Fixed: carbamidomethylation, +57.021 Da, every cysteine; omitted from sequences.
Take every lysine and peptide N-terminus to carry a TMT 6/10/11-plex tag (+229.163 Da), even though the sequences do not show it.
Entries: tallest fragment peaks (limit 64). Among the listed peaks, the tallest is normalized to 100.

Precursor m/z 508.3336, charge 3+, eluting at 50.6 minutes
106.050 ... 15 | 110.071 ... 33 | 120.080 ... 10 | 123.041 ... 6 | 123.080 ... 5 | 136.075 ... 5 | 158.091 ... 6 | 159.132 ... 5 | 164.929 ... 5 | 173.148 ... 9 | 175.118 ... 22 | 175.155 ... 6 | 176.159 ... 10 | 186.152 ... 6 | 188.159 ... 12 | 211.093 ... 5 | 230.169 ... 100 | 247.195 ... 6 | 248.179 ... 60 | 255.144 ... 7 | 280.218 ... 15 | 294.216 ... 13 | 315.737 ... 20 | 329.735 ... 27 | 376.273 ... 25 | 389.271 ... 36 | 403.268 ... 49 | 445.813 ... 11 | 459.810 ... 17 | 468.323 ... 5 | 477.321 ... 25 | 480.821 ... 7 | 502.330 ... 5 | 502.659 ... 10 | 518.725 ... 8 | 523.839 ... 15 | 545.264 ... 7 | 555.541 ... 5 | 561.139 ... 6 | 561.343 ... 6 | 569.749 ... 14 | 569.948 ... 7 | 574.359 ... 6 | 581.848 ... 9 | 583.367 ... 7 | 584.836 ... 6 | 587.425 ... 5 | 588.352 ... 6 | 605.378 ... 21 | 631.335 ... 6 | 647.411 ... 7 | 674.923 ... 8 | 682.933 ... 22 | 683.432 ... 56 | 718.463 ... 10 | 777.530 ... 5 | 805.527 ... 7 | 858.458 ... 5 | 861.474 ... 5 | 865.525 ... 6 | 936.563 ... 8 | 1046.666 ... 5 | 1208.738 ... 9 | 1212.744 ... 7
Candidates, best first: {"KAFLQTK": "almost certain"}
Modified residues: only the fixed ones
Molecular formula: C63[13C]12H126N13[15N]3O16
Precursor error: -4.0 ppm
Intensity explained: 42%
Bond coverage: 6 of 6
From protein: Zinc finger and BTB domain-containing protein 7B (Zbtb7b, Q64321)
Protein positions: 210-216
Measured neutral mass: 1521.979 Da
What each peak is:
intact tag	230.169
b3++	403.268
b2++	329.735
y2+	477.321
y1+	376.273
y3+	605.378
b4++	459.810
b5++	523.839
b1++	294.216
Imm-F	120.080
y4+	718.463
p-NH3+++	502.659
y6+	936.563
b3+	805.527
y3-NH3+	588.352
y5+	865.525
b6++	574.359
p-H2O+++	502.330
b5+	1046.666
b1+	587.425
a3+	777.530

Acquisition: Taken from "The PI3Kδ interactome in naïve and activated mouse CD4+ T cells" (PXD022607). The sample was obtained from Mus musculus. Streptavidin pull-down of p110δ-AviTag or control from lysates; in-gel trypsin digestion; TMT10plex labelling; high-pH reversed-phase fractionation; nLC-MS/MS on Q Exactive Plus with HCD. Protease for the digest: trypsin. The mass spectrometer used was Q Exactive Plus, with HCD as the fragmentation method.